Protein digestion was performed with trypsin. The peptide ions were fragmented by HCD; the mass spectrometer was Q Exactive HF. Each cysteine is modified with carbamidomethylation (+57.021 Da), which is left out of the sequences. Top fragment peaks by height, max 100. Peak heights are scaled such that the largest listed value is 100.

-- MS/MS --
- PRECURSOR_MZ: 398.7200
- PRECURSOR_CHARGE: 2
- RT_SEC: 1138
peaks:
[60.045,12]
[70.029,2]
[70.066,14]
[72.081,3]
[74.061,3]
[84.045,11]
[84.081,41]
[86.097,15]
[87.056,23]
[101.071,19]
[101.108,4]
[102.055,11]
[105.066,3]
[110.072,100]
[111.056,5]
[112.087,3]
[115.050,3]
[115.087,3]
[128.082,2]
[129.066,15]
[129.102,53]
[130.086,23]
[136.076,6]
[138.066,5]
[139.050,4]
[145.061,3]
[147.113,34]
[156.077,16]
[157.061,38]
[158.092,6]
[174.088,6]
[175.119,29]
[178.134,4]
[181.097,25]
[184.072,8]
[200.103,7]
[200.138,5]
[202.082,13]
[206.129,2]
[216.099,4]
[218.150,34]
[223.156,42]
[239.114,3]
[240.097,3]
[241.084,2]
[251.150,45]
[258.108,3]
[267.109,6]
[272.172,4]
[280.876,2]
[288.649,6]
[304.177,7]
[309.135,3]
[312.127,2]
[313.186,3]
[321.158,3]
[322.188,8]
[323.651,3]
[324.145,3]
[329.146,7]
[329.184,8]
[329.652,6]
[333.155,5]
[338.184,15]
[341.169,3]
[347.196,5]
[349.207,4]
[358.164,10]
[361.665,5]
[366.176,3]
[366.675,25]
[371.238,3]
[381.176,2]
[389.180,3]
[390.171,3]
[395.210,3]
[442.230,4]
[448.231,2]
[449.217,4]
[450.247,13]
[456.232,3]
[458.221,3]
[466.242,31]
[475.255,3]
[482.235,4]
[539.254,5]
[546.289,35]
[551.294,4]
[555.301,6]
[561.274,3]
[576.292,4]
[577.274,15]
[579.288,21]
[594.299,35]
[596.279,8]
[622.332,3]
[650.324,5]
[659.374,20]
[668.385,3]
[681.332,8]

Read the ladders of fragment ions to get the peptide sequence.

The precursor, m/z 398.7200 with charge state 2+, has neutral mass 795.425 Da.

y series, read from the C-terminus, beginning at water plus a proton (19.018):
y1 147.113: +128.095 = K
y2 218.150: +71.037 = A
y3 347.196: +129.046 = E
y4 475.255: +128.059 = Q
y5 546.289: +71.034 = A
y6 659.374: +113.085 = L/I
Gap from the last y ion to MH+: 137.06 = H

b series, N-terminal residue first, counted from a proton (1.007):
b2 251.150: +250.143 = a gap that could be H + L/I
b3 322.188: +71.038 = A
b4 450.247: +128.059 = Q
b5 579.288: +129.041 = E
b6 650.324: +71.036 = A
Subtracting water and the last b ion from MH+: 128.10 = K

The matching sequence is HLAQEAK, which has a calculated mass of 795.424 Da. The masses do not tell L from I, so that choice is not read from the ladders.

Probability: 99%
Interpreted peaks:
147.11 y1
218.15 y2
347.20 y3
475.26 y4
546.29 y5
659.37 y6
251.15 b2
322.19 b3
450.25 b4
579.29 b5
650.32 b6
129.10 y1-H2O
130.09 y1-NH3
200.14 y2-H2O
329.18 y3-H2O
458.22 y4-NH3
304.18 b3-H2O
561.27 b5-H2O
223.16 a2
551.29 a5
622.33 a6
313.19 LAQ internal
329.15 AQE internal
442.23 LAQE internal
84.05 imm. E-H2O
84.08 imm. K-NH3
86.10 imm. L/I
101.07 imm. Q
101.11 imm. K
102.06 imm. E
110.07 imm. H